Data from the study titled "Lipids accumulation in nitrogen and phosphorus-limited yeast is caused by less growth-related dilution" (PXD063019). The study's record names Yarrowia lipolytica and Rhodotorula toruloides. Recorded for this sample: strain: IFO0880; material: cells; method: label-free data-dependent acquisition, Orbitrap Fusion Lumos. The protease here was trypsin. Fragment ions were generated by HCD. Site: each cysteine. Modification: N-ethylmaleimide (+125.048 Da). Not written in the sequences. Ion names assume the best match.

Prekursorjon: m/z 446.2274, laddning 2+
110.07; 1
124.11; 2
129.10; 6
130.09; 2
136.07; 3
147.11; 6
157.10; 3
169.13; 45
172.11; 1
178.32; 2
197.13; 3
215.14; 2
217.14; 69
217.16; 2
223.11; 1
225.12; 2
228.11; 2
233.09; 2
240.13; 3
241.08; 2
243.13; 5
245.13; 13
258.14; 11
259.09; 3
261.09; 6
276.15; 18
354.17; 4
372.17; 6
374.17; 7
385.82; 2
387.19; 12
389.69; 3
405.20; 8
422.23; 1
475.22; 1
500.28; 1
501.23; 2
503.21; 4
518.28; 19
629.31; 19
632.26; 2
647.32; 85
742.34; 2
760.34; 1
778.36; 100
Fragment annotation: 147.11 y1 +K, 276.15 y2 +E, 405.20 y3 +E, 518.28 y4 +L, 647.32 y5 +E, 778.36 y6 +M, 389.69 y6++, 245.13 b2 +IM, 374.17 b3 +E, 129.10 y1-H2O, 130.09 y1-NH3, 258.14 y2-H2O, 387.19 y3-H2O, 629.31 y5-H2O, 760.34 y6-H2O, 217.14 a2, 215.14 EL-CO internal, 225.12 EL-H2O internal, 233.09 ME-CO internal, 241.08 EE-H2O internal, 243.13 EL internal, 259.09 EE internal, 261.09 ME internal, 354.17 ELE-H2O internal, 372.17 ELE internal, 503.21 MELE internal
ID: IMELEEK 99%
Mods: none
Molecular formula: C38H66N8O14S
Theoretical neutral mass: 890.4419 Da
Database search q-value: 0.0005
Precursor neutral mass: 890.440 Da
Residues whose order the peaks leave open: none